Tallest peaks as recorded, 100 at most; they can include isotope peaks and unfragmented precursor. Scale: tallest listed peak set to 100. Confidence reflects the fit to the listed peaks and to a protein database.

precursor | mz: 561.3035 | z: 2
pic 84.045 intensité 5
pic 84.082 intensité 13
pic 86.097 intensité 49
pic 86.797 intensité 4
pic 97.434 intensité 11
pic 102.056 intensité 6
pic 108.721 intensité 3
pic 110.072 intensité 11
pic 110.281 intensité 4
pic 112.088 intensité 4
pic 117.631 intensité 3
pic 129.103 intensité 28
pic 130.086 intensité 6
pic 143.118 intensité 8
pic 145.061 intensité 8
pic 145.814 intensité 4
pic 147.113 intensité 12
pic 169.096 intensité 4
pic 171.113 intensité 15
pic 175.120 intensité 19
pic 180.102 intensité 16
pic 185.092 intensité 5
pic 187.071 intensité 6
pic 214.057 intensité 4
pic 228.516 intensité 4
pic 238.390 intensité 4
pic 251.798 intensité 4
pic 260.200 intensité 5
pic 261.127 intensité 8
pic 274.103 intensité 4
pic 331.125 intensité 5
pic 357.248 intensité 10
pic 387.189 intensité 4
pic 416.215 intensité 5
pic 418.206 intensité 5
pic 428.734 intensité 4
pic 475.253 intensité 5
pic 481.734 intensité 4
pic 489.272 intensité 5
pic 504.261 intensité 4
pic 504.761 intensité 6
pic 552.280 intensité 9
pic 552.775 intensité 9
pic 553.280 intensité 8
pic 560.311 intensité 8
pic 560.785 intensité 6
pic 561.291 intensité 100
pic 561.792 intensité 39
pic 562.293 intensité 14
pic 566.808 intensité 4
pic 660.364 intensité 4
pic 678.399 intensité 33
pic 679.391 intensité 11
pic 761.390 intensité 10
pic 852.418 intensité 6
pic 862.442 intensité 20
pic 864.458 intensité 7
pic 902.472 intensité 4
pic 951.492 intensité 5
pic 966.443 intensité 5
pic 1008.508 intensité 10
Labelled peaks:
  147.11 y1
  260.20 y2
  357.25 y3
  678.40 y6
  864.46 y8
  951.49 y9
  1008.51 y10
  504.76 y10^2
  171.11 b2
  129.10 y1-H2O
  130.09 y1-NH3
  143.12 a2
  274.10 SGE internal
  331.13 GSGE internal
  84.05 imm(E-H2O)
  84.08 imm(K-NH3)
  86.10 imm(L/I)
  102.06 imm(E)
  110.07 imm(H)
Match: LGSGEPSHPIK
Chance of being right: 99%
Modifications: none; Formula: C49H80N14O16; Intensity explained: 37%; Cleavages seen: 7 of 10; Taxon: Mus musculus; Measured neutral mass: 1120.592 Da

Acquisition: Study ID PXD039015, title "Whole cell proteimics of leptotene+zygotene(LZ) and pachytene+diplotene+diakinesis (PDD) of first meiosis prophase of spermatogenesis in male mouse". The sample was taken from Mus musculus. Cleavage enzyme: trypsin. For these measurements the instrument was Q Exactive Plus and fragmentation was done by HCD.